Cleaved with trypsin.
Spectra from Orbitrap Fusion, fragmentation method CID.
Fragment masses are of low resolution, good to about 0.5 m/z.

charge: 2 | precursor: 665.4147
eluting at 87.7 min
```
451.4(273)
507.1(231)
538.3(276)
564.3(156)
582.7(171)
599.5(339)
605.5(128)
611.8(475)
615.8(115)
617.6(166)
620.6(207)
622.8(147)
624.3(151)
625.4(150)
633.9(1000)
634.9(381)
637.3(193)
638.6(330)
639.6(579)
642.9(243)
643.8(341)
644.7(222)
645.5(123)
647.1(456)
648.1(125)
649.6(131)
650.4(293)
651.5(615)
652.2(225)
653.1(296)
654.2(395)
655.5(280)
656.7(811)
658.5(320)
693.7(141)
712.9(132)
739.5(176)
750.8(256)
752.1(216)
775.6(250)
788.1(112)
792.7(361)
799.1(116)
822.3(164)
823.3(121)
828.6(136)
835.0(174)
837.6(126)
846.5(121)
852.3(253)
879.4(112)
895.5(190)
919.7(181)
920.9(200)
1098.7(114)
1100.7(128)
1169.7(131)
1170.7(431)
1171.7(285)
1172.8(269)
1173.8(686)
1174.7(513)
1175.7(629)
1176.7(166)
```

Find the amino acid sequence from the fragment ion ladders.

With a charge of 2+, the precursor at m/z 665.4147 amounts to 1328.815 Da as a neutral molecule.

y series, C-terminal end first, starting from the mass of water plus a proton (19.018):
y1 451.4: +432.4 = K(+304.21)
y2 538.3: +86.9 = S
y3 651.5: +113.2 = L/I
y4 750.8: +99.3 = V
y5 837.6: +86.8 = S
From the last y ion to the intact peptide (MH+): 492.2 = a gap (could be G + M, or S + T, after taking off the terminal +304.21, in either order)

b ladder as read from the N-terminus, with a proton (1.007) as the base:
b? 792.7: +791.7 = residues left unassigned
b? 879.4: +86.7 = S
Remaining mass between the last b ion and MH+ - H2O: 432.4 = K(+304.21)

These steps get as far as {492.2}SVLSK[TMTpro], leaving the gaps open. Any L could be I.

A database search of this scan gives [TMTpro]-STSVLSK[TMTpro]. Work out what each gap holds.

492.2: [TMTpro]-ST, 492.287 by calculation
Peptide mass: 1328.816 Da (calculated).

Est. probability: 95%
Interpreted peaks:
451.4	y1
538.3	y2
651.5	y3
656.7	p-H2O++
750.8	y4
792.7	b5
837.6	y5
879.4	b6